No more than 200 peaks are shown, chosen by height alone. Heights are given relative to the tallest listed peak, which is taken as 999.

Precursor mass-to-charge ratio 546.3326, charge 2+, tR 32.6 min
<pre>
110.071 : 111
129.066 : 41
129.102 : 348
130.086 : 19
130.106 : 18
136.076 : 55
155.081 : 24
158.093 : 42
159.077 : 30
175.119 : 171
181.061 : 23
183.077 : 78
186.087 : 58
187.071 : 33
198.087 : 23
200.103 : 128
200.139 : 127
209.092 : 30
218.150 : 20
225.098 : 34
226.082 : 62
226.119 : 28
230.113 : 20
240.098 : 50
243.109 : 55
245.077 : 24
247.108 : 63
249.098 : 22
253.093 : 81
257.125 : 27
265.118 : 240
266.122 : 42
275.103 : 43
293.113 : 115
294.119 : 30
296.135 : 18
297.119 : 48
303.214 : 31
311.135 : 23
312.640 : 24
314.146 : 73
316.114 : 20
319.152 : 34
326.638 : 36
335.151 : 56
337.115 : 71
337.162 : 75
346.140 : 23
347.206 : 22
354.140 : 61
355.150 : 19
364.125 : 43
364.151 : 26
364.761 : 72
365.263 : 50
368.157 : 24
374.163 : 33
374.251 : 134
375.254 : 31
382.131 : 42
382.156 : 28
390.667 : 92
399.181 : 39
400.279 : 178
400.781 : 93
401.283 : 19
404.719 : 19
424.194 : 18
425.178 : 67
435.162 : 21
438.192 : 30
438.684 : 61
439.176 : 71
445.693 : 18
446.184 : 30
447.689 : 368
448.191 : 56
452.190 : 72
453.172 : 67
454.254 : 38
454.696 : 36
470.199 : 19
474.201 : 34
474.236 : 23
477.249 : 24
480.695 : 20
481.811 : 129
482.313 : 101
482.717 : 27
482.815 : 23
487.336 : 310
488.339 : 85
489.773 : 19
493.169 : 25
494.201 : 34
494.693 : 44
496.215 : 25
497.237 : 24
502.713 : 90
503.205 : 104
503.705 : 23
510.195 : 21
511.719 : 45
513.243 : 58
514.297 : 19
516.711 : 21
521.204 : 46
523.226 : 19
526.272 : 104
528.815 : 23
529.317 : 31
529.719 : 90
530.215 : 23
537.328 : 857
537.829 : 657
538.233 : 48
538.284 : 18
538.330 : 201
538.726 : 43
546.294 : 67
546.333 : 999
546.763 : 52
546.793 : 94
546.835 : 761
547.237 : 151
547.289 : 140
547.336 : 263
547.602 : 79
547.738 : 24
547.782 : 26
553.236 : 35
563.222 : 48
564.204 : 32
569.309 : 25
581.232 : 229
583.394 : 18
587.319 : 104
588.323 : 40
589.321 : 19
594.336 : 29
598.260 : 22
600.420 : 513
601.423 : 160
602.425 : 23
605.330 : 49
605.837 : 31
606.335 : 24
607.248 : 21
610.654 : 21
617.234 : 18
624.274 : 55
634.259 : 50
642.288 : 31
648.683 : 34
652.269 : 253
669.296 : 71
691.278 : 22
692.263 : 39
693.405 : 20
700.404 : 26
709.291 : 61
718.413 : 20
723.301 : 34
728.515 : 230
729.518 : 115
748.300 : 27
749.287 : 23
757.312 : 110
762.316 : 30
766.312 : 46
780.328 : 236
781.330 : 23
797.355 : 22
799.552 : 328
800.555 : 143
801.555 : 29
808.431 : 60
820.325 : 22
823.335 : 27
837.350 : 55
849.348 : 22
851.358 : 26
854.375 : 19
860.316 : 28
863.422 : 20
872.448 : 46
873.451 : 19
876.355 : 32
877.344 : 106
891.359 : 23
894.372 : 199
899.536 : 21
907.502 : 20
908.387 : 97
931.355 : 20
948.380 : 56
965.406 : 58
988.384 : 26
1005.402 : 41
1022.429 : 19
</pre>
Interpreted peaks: 175.119 [y1 +R], 303.214 [y2 +K], 374.251 [y3 +A], 487.336 [y4 +L], 600.420 [y5 +L], 728.515 [y6 +K], 364.761 [y6++], 799.552 [y7 +A], 400.279 [y7++], 481.811 [y8++ +Y], 293.113 [b2 +EY], 364.151 [b3 +A], 605.330 [b5 +KL], 718.413 [b6 +L], 158.093 [y1-NH3], 583.394 [y5-NH3], 275.103 [b2-H2O], 346.140 [b3-H2O], 474.236 [b4-H2O], 587.319 [b5-H2O], 700.404 [b6-H2O], 899.536 [b8-H2O], 265.118 [a2], 537.328 [p-H2O++], 546.333 [p++], 136.076 [imm Y], 266.122 [a2 isotope], 294.119 [b2 isotope], 365.263 [y6++ isotope], 375.254 [y3 isotope], 400.781 [y7++ isotope], 401.283 [y7++ 2nd isotope], 482.313 [y8++ isotope], 482.815 [y8++ 2nd isotope], 488.339 [y4 isotope], 537.829 [p-H2O++ isotope], 538.330 [p-H2O++ 2nd isotope], 546.835 [p++ isotope], 547.336 [p++ 2nd isotope], 588.323 [b5-H2O isotope], 589.321 [b5-H2O 2nd isotope], 601.423 [y5 isotope], 602.425 [y5 2nd isotope], 606.335 [b5 isotope], 729.518 [y6 isotope], 800.555 [y7 isotope], 801.555 [y7 2nd isotope]
Likeliest peptide: EYAKLLAKR [very strong]
Chemical formula: C50H86N14O13
Calculated monoisotopic mass: 1090.6499 Da
Error: +0.7 ppm
Intensity explained: 49%
Cleavages seen: 8 of 8
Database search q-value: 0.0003
Protein: Small ribosomal subunit protein eS6 (RPS6, P62753)
Position in protein: 208-216
Protein's organism: Homo sapiens
Measured neutral mass: 1090.651 Da
Residues the ladder does not order: none

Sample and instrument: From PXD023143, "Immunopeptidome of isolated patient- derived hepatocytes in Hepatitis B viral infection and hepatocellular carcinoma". Material from Homo sapiens was analysed. The study maps HLA class I peptides presented by primary hepatocytes isolated from liver tissue of patients with HBV infection and/or hepatocellular carcinoma, to find HBV-derived and tumour-associated antigen peptides for immunotherapy. Hepatocytes from tumour-free and tumour tissues were isolated without perfusion, HLA-I complexes were immunoprecipitated, and the eluted peptides were identified by LC-MS/MS. Sample conditions: extract: HLA-I bound peptides (immunoprecipitation). Keep in mind that nobody digested this sample with a protease before measuring it. Tandem mass spectra were obtained on Orbitrap Fusion Lumos by means of HCD fragmentation.